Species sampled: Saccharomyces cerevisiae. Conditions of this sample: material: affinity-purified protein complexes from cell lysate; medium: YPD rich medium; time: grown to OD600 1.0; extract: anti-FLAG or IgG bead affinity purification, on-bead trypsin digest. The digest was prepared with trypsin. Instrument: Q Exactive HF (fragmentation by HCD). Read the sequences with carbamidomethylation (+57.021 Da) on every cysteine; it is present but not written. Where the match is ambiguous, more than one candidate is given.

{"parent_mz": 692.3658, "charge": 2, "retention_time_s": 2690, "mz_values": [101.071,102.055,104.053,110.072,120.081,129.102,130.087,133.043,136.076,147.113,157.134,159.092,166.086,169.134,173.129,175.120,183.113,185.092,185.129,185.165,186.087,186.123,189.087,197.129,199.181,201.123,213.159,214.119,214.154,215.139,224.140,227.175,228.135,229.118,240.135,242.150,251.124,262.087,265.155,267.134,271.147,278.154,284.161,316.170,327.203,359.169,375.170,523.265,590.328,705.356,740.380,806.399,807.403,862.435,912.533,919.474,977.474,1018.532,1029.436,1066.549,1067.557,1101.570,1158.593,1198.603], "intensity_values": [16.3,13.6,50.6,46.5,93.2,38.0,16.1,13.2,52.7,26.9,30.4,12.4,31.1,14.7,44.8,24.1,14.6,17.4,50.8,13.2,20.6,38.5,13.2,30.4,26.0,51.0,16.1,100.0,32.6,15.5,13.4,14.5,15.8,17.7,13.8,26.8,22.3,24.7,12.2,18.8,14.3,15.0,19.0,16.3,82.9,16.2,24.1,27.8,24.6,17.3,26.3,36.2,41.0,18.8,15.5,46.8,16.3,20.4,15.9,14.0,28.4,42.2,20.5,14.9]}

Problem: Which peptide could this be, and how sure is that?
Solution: ANVTHPELGVTVF - 99%

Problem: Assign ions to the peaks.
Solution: E immonium at 102.055 | H immonium at 110.072 | F immonium at 120.081 | y1 at 166.086 | b2 at 186.087 | y2 at 265.155 | b5 at 523.265 | b8 at 862.435 | b9 at 919.474 | b10 at 1018.532 | b11-H2O at 1101.570

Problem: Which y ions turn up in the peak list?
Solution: y1 and y2.

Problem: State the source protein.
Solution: Ribosome biogenesis protein NSA2 (NSA2, P40078), residues 182 to 194.

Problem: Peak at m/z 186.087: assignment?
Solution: The signal at m/z 186.087 is annotated b2: the first 2 residues (AN), charge 1+.

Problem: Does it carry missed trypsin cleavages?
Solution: Missed cleavages: none.